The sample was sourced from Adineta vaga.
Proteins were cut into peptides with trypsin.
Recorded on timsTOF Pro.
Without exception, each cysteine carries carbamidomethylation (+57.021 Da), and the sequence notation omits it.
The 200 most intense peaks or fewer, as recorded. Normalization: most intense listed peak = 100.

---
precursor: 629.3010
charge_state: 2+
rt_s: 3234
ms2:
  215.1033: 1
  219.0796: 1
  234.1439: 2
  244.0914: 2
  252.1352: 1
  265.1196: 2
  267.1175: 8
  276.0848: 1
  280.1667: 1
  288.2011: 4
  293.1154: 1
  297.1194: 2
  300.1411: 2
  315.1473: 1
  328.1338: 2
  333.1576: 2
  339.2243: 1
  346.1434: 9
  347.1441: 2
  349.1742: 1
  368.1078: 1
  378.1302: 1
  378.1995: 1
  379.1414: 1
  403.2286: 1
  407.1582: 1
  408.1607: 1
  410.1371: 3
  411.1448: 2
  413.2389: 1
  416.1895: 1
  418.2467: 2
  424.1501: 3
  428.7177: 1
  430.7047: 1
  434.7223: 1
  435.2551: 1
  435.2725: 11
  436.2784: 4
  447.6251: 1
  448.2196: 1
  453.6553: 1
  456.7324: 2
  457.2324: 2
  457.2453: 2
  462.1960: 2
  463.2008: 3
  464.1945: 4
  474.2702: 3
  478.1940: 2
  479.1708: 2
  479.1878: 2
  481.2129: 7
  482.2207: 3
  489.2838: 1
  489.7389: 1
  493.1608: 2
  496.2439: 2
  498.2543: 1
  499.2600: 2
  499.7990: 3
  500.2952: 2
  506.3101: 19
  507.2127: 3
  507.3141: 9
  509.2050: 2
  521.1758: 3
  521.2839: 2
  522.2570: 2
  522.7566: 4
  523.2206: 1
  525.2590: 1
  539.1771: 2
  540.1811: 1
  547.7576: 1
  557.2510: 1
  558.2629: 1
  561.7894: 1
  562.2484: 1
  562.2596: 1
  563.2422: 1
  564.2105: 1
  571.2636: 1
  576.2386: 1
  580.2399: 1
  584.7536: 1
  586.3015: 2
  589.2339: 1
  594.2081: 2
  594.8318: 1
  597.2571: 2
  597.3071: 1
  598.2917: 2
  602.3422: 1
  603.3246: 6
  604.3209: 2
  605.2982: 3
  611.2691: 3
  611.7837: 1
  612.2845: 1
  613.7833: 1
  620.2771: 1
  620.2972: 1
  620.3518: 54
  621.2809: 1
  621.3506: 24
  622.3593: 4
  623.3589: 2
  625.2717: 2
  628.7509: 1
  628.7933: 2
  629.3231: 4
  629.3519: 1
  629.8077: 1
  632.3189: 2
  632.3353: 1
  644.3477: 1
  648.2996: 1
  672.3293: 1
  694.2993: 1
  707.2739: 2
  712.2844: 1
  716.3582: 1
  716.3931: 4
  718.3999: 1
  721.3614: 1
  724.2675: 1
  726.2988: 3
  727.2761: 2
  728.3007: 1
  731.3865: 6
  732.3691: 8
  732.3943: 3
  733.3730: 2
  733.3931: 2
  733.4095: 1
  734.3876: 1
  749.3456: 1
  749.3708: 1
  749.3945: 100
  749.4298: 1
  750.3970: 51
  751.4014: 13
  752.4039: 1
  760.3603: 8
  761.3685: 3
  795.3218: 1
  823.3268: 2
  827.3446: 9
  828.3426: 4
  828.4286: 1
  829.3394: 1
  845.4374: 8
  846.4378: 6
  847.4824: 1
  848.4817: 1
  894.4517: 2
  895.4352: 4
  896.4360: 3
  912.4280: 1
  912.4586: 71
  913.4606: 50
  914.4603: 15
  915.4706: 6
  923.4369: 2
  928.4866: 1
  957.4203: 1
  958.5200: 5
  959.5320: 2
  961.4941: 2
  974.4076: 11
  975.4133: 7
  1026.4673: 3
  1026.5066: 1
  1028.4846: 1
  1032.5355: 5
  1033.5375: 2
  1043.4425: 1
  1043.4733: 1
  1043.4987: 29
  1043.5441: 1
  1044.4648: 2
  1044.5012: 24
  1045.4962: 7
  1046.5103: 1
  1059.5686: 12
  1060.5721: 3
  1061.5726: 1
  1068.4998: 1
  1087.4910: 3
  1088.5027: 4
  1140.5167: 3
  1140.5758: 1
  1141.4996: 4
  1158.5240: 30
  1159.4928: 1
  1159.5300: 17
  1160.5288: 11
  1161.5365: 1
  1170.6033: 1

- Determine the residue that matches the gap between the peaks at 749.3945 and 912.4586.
  Delta = 163.0641; match: tyrosine (Y) (residue mass 163.0633).

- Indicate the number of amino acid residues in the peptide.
  Residue count: 10.

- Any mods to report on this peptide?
  None.

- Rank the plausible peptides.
  VDMYENAFIR
Assignment confidence: high, 99%

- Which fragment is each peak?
  215.10 is b2, 244.09 is int. EN, 265.12 is int. YE-CO, 288.20 is y2, 293.12 is int. YE, 328.13 is b3-H2O, 333.16 is int. NAF, 346.14 is b3, 347.14 is b3 isotope, 407.16 is int. YEN, 410.14 is int. DMY, 418.25 is y3-NH3, 435.27 is y3, 436.28 is y3 isotope, 448.22 is y7-NH3++, 456.73 is y7++, 457.23 is y7++ isotope, 462.20 is int. ENAF, 478.19 is int. YENA, 481.21 is a4, 482.22 is a4 isotope, 489.28 is y4-NH3, 506.31 is y4, 507.31 is y4 isotope, 509.21 is b4, 522.26 is y8++, 539.18 is int. DMYE, 540.18 is int. DMYE isotope, 603.32 is y5-NH3, 620.30 is precursor-H2O++, 620.35 is y5, 621.35 is y5 isotope, 622.36 is y5 2nd isotope, 623.36 is y5 3rd isotope, 731.39 is y6-H2O, 732.37 is y6-NH3, 732.39 is y6-H2O isotope, 733.37 is y6-NH3 isotope, 733.39 is y6-H2O 2nd isotope, 749.39 is y6, 750.40 is y6 isotope, 751.40 is y6 2nd isotope, 752.40 is y6 3rd isotope, 823.33 is b7, 894.45 is y7-H2O, 895.44 is y7-NH3, 896.44 is y7-NH3 isotope, 912.46 is y7, 913.46 is y7 isotope, 914.46 is y7 2nd isotope, 915.47 is y7 3rd isotope, 1026.47 is y8-NH3, 1043.50 is y8, 1044.50 is y8 isotope, 1045.50 is y8 2nd isotope, 1140.52 is y9-H2O, 1141.50 is y9-NH3, 1158.52 is y9, 1159.53 is y9 isotope, 1160.53 is y9 2nd isotope, 1161.54 is y9 3rd isotope

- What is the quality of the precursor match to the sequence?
  The deviation from the calculated m/z of 629.3003 is +1.2 ppm.

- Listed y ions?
  y2, y3, y4, y5, y6, y7, y8 and y9.

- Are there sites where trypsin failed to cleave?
  Zero.